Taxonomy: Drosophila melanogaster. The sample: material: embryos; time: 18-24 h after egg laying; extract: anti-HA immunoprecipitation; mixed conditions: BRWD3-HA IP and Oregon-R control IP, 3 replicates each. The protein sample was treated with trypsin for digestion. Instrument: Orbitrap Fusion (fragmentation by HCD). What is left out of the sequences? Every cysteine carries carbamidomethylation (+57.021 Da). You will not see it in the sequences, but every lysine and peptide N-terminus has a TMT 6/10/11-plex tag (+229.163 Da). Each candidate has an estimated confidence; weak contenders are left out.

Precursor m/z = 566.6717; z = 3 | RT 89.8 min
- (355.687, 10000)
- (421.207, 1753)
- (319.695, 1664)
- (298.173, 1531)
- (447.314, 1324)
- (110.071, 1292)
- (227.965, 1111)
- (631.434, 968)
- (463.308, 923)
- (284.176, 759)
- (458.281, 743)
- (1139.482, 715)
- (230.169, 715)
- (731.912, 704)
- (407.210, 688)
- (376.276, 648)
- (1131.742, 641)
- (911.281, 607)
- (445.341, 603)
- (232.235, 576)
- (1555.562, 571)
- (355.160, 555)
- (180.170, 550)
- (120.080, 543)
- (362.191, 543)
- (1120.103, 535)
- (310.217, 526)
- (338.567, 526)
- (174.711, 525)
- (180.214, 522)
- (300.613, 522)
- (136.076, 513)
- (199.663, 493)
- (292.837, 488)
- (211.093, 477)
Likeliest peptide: DLHDMLLALAK
Confidence in the match: 99%
Alternative assignments: nothing close
Mods: only the fixed ones
Chemical formula: C71[13C]8H134N16[15N]2O20S
Precursor error: -1.1 ppm
Share of listed intensity explained: 53%
Backbone bonds with an ion: 7 of 10
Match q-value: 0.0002
Organism: Drosophila melanogaster
Residues the ladder does not order: D1-L2, A8-L9
Assigned peaks: {"110.071": "imm(H)", "230.169": "cleaved tag", "298.173": "b3++", "355.687": "b4++", "376.276": "y1+", "421.207": "b5++", "447.314": "y2+", "458.281": "b2+", "631.434": "y4+"}